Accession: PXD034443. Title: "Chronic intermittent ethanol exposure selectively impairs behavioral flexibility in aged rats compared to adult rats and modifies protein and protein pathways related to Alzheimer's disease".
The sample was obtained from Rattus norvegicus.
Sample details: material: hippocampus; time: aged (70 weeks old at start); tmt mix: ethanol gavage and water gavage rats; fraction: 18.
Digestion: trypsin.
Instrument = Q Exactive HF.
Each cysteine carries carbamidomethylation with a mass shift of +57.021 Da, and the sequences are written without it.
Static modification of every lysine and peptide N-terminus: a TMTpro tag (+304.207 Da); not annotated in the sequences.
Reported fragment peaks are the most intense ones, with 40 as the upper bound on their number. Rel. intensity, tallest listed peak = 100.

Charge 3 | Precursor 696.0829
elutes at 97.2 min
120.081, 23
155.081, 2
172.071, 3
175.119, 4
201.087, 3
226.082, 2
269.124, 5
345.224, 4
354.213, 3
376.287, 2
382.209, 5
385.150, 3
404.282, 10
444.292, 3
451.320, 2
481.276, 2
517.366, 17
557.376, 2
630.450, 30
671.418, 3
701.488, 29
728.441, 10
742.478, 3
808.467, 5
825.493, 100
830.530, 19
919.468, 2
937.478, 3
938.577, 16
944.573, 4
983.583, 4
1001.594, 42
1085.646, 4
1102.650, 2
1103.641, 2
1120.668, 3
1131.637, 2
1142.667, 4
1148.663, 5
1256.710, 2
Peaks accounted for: {"y8": 825.493, "b7": 1001.594, "b3": 630.450, "b4": 701.488, "Imm-F": 120.081, "b5": 830.530, "b2": 517.366, "y9": 938.577, "y7": 728.441, "b1": 404.282, "y8-NH3": 808.467, "internal LPGN": 382.209, "b8": 1148.663, "internal PGN": 269.124, "y11": 1142.667, "b6": 944.573, "y10": 1085.646, "y1": 175.119, "b7-H2O": 983.583, "y3": 345.224, "y4": 444.292, "a8": 1120.668, "internal NG": 172.071, "y6": 671.418, "internal AE": 201.087, "b8-NH3": 1131.637, "y12": 1256.710, "a1": 376.287, "y5": 557.376, "internal PG": 155.081, "internal PGNLV": 481.276}
Candidate: VILAENGFLPGNLVGIR (99%)
Formula: C90[13C]7H161N23[15N]2O25
Precursor error: -0.1 ppm
Taxon: Rattus norvegicus
Cleavage: one end was not made by the enzyme
Order taken from the database: G15-I16